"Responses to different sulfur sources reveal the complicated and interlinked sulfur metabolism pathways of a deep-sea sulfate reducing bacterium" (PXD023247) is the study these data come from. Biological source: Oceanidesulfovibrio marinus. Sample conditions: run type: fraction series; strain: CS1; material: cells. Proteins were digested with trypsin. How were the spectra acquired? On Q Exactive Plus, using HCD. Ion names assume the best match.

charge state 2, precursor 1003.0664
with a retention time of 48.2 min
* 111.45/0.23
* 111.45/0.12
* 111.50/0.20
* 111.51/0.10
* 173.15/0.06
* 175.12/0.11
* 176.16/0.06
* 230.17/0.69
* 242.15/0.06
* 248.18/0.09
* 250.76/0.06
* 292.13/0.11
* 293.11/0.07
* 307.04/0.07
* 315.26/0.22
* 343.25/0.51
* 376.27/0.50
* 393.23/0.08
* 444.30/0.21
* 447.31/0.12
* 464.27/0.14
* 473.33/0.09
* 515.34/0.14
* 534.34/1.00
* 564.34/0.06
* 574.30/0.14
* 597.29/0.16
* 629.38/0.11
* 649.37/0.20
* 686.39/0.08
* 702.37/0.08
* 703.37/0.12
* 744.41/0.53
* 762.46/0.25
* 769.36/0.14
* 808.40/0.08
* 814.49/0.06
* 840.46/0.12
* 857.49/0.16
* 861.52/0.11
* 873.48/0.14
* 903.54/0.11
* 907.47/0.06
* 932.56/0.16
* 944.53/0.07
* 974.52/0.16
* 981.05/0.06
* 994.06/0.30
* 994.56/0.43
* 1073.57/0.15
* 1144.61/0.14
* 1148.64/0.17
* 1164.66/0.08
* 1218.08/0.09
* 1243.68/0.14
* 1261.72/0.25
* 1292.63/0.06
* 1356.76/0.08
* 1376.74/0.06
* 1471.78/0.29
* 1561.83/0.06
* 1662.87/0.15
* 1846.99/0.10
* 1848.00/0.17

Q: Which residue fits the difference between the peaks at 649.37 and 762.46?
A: The step is 113.09; leucine or isoleucine (L/I) has residue mass 113.08 and matches it.

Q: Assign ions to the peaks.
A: y3 (534.34); intact tag (230.17); b5 (744.41); b1 (343.25); y1 (376.27); parent-NH3++ (994.56); parent-H2O++ (994.06); b12 (1471.78); y5 (762.46); y10 (1261.72); a1 (315.26); b2 (444.30); y4 (649.37); y9 (1148.64); b6 (857.49); y7 (932.56); b8 (1073.57); y14 (1662.87); b10 (1243.68); b3 (515.34); b9 (1144.61); b6-NH3 (840.46); y2 (447.31); y6 (861.52); b4 (629.38); b11 (1356.76); b7 (944.53); y11 (1376.74); y13 (1561.83)

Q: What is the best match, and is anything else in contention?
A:
1. (tmt)-ITANDLSEAVLDSAK(tmt) [0.99]

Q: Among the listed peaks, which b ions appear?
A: b1, b2, b3, b4, b5, b6, b7, b8, b9, b10, b11 and b12.